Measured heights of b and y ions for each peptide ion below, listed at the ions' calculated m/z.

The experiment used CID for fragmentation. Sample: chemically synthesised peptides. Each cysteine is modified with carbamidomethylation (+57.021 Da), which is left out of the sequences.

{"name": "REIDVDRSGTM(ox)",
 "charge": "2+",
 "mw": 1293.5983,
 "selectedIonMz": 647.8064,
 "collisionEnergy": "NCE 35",
 "data": [[267.101,14,"y(2)"],[284.131,3,"y(5)++"],[286.151,38,"b(2)"],[324.122,9,"y(3)"],[341.645,1,"y(6)++"],[399.235,26,"b(3)"],[411.154,9,"y(4)"],[442.733,86,"b(7)++"],[486.249,46,"b(8)++"],[505.235,8,"y(9)++"],[514.262,999,"b(4)"],[565.283,177,"b(10)++"],[567.255,453,"y(5)"],[569.756,5,"y(10)++"],[613.330,48,"b(5)"],[682.282,32,"y(6)"],[728.357,613,"b(6)"],[781.351,558,"y(7)"],[884.458,7,"b(7)"],[896.378,31,"y(8)"],[1009.462,34,"y(9)"],[1028.512,1,"b(9)"],[1129.560,6,"b(10)"],[1138.505,37,"y(10)"]]}

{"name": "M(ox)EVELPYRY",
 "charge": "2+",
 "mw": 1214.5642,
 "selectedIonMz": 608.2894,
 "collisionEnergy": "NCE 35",
 "data": [[182.081,7,"y(1)"],[277.085,201,"b(2)"],[299.653,4,"y(4)++"],[338.182,60,"y(2)"],[356.195,2,"y(5)++"],[376.154,468,"b(3)"],[420.716,1,"y(6)++"],[470.250,7,"y(7)++"],[501.246,109,"y(3)"],[505.196,259,"b(4)"],[517.752,322,"b(8)++"],[534.772,27,"y(8)++"],[598.298,999,"y(4)"],[618.280,151,"b(5)"],[711.382,390,"y(5)"],[715.333,14,"b(6)"],[840.425,654,"y(6)"],[878.396,27,"b(7)"],[939.493,344,"y(7)"],[1034.498,18,"b(8)"],[1068.536,17,"y(8)"]]}

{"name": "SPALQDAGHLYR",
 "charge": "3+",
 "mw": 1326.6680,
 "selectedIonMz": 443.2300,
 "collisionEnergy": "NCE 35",
 "data": [[175.119,6,"y(1)"],[185.092,90,"b(2)"],[226.137,2,"y(3)++"],[256.129,81,"b(3)"],[294.666,45,"y(4)++"],[323.177,24,"y(5)++"],[338.182,31,"y(2)"],[358.696,247,"y(6)++"],[369.213,52,"b(4)"],[416.209,76,"y(7)++"],[451.266,41,"y(3)"],[480.238,171,"y(8)++"],[495.754,5,"b(10)++"],[497.272,11,"b(5)"],[536.780,391,"y(9)++"],[572.299,999,"y(10)++"],[577.285,6,"b(11)++"],[588.325,10,"y(4)"],[612.299,87,"b(6)"],[620.825,65,"y(11)++"],[645.347,22,"y(5)"],[683.336,2,"b(7)"],[716.384,25,"y(6)"],[740.357,3,"b(8)"],[831.411,23,"y(7)"],[877.416,1,"b(9)"],[959.469,5,"y(8)"]]}

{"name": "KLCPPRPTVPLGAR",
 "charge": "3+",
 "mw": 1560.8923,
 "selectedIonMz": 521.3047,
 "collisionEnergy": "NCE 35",
 "data": [[175.119,9,"y(1)"],[208.634,1,"y(4)++"],[242.186,20,"b(2)"],[246.156,2,"y(2)"],[250.138,1,"b(4)++"],[257.161,23,"y(5)++"],[298.665,1,"b(5)++"],[303.178,7,"y(3)"],[357.219,12,"y(7)++"],[376.715,40,"b(6)++"],[402.217,35,"b(3)"],[405.745,6,"y(8)++"],[416.262,8,"y(4)"],[425.242,1,"b(7)++"],[475.766,5,"b(8)++"],[483.796,10,"y(9)++"],[499.270,10,"b(4)"],[513.314,48,"y(5)"],[532.322,19,"y(10)++"],[573.826,5,"b(10)++"],[580.849,383,"y(11)++"],[596.323,1,"b(5)"],[612.383,9,"y(6)"],[630.368,8,"b(11)++"],[658.879,6,"b(12)++"],[660.864,999,"y(12)++"],[694.398,31,"b(13)++"],[713.430,3,"y(7)"],[717.406,965,"y(13)++"],[752.424,3,"b(6)"],[810.483,50,"y(8)"],[849.476,1,"b(7)"],[950.524,1,"b(8)"],[966.584,1,"y(9)"],[1049.592,2,"b(9)"],[1146.645,1,"b(10)"],[1160.690,1,"y(11)"],[1259.729,2,"b(11)"]]}

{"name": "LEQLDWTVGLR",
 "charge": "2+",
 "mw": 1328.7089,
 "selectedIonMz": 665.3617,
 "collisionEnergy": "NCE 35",
 "data": [[243.134,184,"b(2)"],[273.174,8,"y(5)++"],[288.203,88,"y(2)"],[345.224,579,"y(3)"],[366.214,7,"y(6)++"],[371.193,336,"b(3)"],[444.293,371,"y(4)"],[480.269,25,"y(8)++"],[484.277,241,"b(4)"],[544.298,888,"y(9)++"],[545.341,694,"y(5)"],[599.304,395,"b(5)"],[608.820,111,"y(10)++"],[731.420,649,"y(6)"],[785.383,265,"b(6)"],[846.447,999,"y(7)"],[886.430,208,"b(7)"],[959.531,575,"y(8)"],[985.499,209,"b(8)"],[1042.520,83,"b(9)"],[1087.589,439,"y(9)"],[1155.604,181,"b(10)"],[1216.632,17,"y(10)"]]}

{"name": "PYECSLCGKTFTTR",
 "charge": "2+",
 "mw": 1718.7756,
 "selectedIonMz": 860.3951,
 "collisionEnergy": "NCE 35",
 "data": [[261.123,99,"b(2)"],[276.167,39,"y(2)"],[377.214,123,"y(3)"],[390.166,303,"b(3)"],[485.742,19,"y(8)++"],[524.283,260,"y(4)"],[542.284,29,"y(9)++"],[548.234,8,"b(9)++"],[550.197,221,"b(4)"],[585.800,51,"y(10)++"],[625.330,759,"y(5)"],[637.229,60,"b(5)"],[665.816,392,"y(11)++"],[672.292,13,"b(11)++"],[730.337,752,"y(12)++"],[750.313,110,"b(6)"],[753.425,176,"y(6)"],[810.447,824,"y(7)"],[811.869,612,"y(13)++"],[910.343,115,"b(7)"],[967.365,22,"b(8)"],[970.477,999,"y(8)"],[1083.562,433,"y(9)"],[1095.460,266,"b(9)"],[1170.594,522,"y(10)"],[1196.507,95,"b(10)"],[1330.624,375,"y(11)"],[1343.576,89,"b(11)"],[1444.624,60,"b(12)"],[1459.667,170,"y(12)"],[1545.671,60,"b(13)"],[1622.730,24,"y(13)"]]}

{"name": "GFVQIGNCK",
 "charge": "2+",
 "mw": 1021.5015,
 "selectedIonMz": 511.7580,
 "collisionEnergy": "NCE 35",
 "data": [[147.113,4,"y(1)"],[205.097,156,"b(2)"],[296.150,4,"y(5)++"],[304.166,259,"b(3)"],[307.143,99,"y(2)"],[360.179,48,"y(6)++"],[409.713,481,"y(7)++"],[421.186,280,"y(3)"],[432.224,149,"b(4)"],[478.208,999,"y(4)"],[483.247,32,"y(8)++"],[545.308,512,"b(5)"],[591.292,528,"y(5)"],[602.330,187,"b(6)"],[716.373,52,"b(7)"],[719.350,533,"y(6)"],[818.419,177,"y(7)"],[876.403,33,"b(8)"]]}

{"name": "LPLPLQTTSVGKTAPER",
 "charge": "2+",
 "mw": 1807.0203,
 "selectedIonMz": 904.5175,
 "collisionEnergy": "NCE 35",
 "data": [[304.162,2,"y(2)"],[324.228,12,"b(3)"],[401.214,48,"y(3)"],[421.281,11,"b(4)"],[429.246,2,"y(8)++"],[472.251,39,"y(4)"],[523.285,8,"y(10)++"],[534.365,10,"b(5)"],[573.299,72,"y(5)"],[618.372,3,"b(12)++"],[637.839,18,"y(12)++"],[662.424,23,"b(6)"],[694.381,15,"y(13)++"],[701.394,29,"y(6)"],[704.414,3,"b(14)++"],[742.907,999,"y(14)++"],[758.416,148,"y(7)"],[763.471,9,"b(7)"],[799.449,197,"y(15)++"],[817.462,7,"b(16)++"],[847.975,147,"y(16)++"],[857.484,50,"y(8)"],[864.519,23,"b(8)"],[944.516,70,"y(9)"],[951.551,5,"b(9)"],[1045.564,86,"y(10)"],[1050.619,24,"b(10)"],[1107.641,7,"b(11)"],[1146.611,145,"y(11)"],[1235.736,23,"b(12)"],[1274.670,65,"y(12)"],[1336.783,16,"b(13)"],[1387.754,25,"y(13)"],[1407.821,36,"b(14)"],[1484.807,125,"y(14)"],[1504.873,2,"b(15)"],[1597.891,34,"y(15)"],[1633.916,23,"b(16)"],[1694.944,1,"y(16)"]]}